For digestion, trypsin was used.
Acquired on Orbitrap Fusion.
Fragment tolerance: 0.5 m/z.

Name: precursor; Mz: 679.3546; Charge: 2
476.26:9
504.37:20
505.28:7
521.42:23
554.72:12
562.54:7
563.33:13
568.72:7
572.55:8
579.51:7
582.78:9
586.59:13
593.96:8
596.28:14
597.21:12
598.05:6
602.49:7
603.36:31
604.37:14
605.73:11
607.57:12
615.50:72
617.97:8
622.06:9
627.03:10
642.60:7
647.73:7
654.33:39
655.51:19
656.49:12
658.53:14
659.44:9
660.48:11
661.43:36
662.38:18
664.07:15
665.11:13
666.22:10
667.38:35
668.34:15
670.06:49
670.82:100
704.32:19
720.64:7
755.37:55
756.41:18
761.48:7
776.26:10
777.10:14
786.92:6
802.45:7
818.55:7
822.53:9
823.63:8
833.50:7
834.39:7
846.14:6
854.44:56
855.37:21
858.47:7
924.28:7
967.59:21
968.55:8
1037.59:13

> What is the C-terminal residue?
K = lysine.

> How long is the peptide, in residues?
13 residues in total.

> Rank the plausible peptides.
AGDFLVTGYLSSK
Conf.: confident

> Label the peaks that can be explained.
  476.26 a5
  504.37 b5
  505.28 b5 iso1
  603.36 b6
  604.37 b6 iso1
  615.50 y11²⁺
  654.33 y6
  655.51 y6 iso1
  670.82 precursor-H2O²⁺
  704.32 b7
  755.37 y7
  756.41 y7 iso1
  761.48 b8
  854.44 y8
  855.37 y8 iso1
  967.59 y9
  968.55 y9 iso1
  1037.59 b10